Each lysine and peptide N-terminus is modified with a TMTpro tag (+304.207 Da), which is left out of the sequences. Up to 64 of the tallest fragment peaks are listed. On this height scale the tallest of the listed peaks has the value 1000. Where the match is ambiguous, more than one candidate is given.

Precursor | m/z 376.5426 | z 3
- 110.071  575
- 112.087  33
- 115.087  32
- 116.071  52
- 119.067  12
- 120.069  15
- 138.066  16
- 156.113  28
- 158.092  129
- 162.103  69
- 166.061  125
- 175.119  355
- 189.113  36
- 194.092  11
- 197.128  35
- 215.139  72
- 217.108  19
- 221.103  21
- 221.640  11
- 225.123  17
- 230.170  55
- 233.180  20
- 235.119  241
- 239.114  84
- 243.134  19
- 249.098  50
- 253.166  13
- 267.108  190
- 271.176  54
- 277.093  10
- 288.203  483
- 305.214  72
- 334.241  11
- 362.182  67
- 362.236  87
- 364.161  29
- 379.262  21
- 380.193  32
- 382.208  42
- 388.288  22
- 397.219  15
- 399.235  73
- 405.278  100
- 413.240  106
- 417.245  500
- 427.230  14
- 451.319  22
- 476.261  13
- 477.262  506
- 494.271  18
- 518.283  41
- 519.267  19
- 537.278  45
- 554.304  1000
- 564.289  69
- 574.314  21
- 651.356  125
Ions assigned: 175.12 -> y1, 288.20 -> y2, 417.25 -> y3, 554.30 -> y4, 651.36 -> y5, 362.24 -> b1, 477.26 -> b2, 574.31 -> b3, 158.09 -> y1-NH3, 271.18 -> y2-NH3, 399.24 -> y3-H2O, 537.28 -> y4-NH3, 334.24 -> a1, 215.14 -> internal-EL-CO, 225.12 -> internal-EL-H2O, 235.12 -> internal-PH, 239.11 -> internal-HE-CO, 243.13 -> internal-EL, 249.10 -> internal-HE-H2O, 267.11 -> internal-HE, 362.18 -> internal-HEL-H2O, 364.16 -> internal-PHE, 380.19 -> internal-HEL, 110.07 -> imm. H, 112.09 -> imm. R-NH3, 305.21 -> whole tag
Suggested sequence: GDPHELR
ID confidence: almost certain, 99%
Formula: C42[13C]7H79N13[15N]2O15
Monoisotopic mass: 1126.6056 Da
Cleavages seen: 6 of 6
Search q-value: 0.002
From protein: Electrogenic aspartate/glutamate antiporter SLC25A12, mitochondrial (Slc25a12, Q8BH59)
Location: 11-17
Measured neutral mass: 1126.606 Da
Residues whose order the peaks leave open: none

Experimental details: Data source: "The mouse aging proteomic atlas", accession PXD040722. Species of origin: Mus musculus. Experimental condition: strain: C57BL/6J; genotype: wild type; mixed in run: ages 6, 15, 24 and 30 months. Digestion protease: trypsin. The instrument used was Orbitrap Fusion Lumos.